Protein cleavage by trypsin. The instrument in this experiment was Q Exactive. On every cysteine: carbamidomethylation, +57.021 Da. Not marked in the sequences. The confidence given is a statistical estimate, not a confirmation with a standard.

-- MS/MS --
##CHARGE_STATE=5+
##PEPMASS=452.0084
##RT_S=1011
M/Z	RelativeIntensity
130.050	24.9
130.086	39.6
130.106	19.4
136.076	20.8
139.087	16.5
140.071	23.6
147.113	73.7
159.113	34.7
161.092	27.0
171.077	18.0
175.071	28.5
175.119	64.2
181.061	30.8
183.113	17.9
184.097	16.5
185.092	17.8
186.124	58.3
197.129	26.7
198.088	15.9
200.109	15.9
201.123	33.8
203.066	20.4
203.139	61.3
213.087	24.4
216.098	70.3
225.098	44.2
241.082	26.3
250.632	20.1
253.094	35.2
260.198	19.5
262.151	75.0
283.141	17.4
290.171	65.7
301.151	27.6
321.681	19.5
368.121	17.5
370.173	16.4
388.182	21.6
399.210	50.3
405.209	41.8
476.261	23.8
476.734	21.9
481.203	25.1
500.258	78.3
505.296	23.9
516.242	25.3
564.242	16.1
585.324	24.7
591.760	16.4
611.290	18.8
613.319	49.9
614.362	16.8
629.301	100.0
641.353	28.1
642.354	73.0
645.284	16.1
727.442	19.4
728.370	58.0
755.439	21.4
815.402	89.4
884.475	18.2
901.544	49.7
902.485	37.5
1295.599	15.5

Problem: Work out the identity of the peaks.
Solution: y1 = 175.119 | y2 = 262.151 | y3 = 399.210 | y3(2+) = 200.109 | y4 = 500.258 | y4(2+) = 250.632 | y5 = 629.301 | y6 = 728.370 | y7 = 815.402 | y8(2+) = 476.734 | y10(2+) = 591.760 | y11 = 1295.599 | b2 = 186.124 | b3 = 301.151 | b4 = 388.182 | b5 = 516.242 | b6 = 645.284 | y5-H2O = 611.290 | b3-H2O = 283.141 | b4-H2O = 370.173 | internal DDH = 368.121 | internal LDDH = 481.203

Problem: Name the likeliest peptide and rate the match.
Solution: GKDSQETSQLDDHSVETHSR
Estimated confidence: 0.99
Runners-up: nothing close

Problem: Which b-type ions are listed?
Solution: b2, b3, b4, b5 and b6.

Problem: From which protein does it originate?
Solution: Secreted phosphoprotein 1 (SPP1, F7AYC1), residues 220 to 239.

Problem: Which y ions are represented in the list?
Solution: y1, y2, y3, y4, y5, y6, y7, y8, y10 and y11.